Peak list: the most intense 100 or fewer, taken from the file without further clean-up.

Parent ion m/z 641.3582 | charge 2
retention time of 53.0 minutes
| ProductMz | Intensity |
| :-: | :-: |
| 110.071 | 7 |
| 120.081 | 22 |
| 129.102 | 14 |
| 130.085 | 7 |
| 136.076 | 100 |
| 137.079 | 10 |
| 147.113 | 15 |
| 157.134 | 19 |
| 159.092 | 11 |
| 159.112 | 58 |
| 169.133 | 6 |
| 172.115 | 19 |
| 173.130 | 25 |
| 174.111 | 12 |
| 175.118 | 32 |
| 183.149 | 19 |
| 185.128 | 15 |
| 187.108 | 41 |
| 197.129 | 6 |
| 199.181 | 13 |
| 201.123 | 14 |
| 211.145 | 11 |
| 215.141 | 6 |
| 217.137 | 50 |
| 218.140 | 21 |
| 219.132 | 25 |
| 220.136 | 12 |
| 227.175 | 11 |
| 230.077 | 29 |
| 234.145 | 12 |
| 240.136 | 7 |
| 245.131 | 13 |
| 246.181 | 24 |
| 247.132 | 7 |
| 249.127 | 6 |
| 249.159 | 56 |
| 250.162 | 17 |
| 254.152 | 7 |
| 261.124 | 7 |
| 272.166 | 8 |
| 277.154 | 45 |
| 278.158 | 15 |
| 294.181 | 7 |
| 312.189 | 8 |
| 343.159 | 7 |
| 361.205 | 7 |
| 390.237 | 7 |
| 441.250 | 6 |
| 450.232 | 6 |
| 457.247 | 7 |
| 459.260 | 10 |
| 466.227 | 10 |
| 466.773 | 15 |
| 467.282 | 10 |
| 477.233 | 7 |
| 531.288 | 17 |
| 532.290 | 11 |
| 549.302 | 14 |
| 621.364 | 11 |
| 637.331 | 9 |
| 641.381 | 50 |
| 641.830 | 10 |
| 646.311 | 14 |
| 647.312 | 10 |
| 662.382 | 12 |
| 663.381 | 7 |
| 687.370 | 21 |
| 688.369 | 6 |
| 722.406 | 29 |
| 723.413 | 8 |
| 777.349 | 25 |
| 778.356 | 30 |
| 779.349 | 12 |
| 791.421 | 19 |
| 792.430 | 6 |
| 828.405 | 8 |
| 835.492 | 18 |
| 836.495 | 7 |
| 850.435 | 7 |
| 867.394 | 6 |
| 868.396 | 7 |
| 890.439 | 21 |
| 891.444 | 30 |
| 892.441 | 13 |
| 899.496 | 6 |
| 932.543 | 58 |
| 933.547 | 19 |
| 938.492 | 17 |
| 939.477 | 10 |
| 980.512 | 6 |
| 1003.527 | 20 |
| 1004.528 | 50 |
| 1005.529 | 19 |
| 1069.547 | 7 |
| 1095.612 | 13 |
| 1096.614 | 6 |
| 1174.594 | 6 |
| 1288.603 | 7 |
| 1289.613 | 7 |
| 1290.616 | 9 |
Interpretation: SVYPLTFIDVK
Match confidence: near certain, 99%
Lower-ranked matches: n/a
Modifications: none
Theoretical neutral mass: 1280.7016 Da
Error: +0.2 ppm
Explained intensity: 33%
Bonds covered: 8 of 10
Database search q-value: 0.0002
Precursor neutral mass: 1280.702 Da
Peak annotations: immonium F (120.081); y1-H2O (129.102); y1-NH3 (130.085); immonium Y (136.076); immonium Y+i (137.079); y1 (147.113); a2 (159.112); b2 (187.108); y2 (246.181); internal PLT-H2O (294.181); internal PLT (312.189); y3 (361.205); internal PLTF (459.260); y8²⁺ (466.773); internal TFID (477.233); y5 (621.364); internal PLTFID (687.370); internal PLTFID+i (688.369); y6 (722.406); y6+i (723.413); y7 (835.492); y7+i (836.495); y8 (932.543); y8+i (933.547); y9 (1095.612); y9+i (1096.614)

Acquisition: This one is from Bos taurus. Recorded for this sample: strain: Holstein; material: rumen epithelium. Proteins were digested with trypsin. Mass spectrometer Q Exactive HF, fragmentation HCD.